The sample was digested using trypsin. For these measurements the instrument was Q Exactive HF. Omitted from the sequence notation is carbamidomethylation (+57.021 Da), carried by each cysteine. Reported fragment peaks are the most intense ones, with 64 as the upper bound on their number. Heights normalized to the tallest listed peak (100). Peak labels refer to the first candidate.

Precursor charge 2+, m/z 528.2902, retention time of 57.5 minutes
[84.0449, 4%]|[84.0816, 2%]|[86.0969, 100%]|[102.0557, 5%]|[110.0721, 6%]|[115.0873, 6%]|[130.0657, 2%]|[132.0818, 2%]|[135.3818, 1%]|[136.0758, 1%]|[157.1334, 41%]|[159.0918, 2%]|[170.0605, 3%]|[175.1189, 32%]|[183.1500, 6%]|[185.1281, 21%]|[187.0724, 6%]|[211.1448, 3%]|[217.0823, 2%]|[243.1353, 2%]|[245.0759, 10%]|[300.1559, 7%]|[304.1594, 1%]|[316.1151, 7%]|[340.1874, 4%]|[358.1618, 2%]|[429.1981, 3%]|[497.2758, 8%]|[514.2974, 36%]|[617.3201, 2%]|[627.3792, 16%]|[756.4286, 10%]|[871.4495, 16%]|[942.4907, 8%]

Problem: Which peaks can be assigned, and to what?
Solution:
  175.1189 y1
  304.1594 y2
  514.2974 y4
  627.3792 y5
  756.4286 y6
  871.4495 y7
  942.4907 y8
  185.1281 b2
  300.1559 b3
  429.1981 b4
  497.2758 y4-NH3
  157.1334 a2
  183.1500 internal LP-CO
  187.0724 internal AD
  211.1448 internal LP
  217.0823 internal DE-CO
  243.1353 internal EL
  245.0759 internal DE
  316.1151 internal ADE
  340.1874 internal ELP
  358.1618 internal DEL
  84.0449 E-H2O immonium
  86.0969 L/I immonium
  102.0557 E immonium

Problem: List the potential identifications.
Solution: LADELPIER
Confidence: 0.99

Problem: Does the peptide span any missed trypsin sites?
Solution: Missed sites: 0.

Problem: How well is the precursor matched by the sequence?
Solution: Error in ppm: 0.0 (calculated m/z 528.2902).

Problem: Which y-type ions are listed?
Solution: y1, y2, y4, y5, y6, y7 and y8.

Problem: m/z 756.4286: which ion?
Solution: m/z 756.4286: y6, the last 6 residues (ELPIER), charge 1+.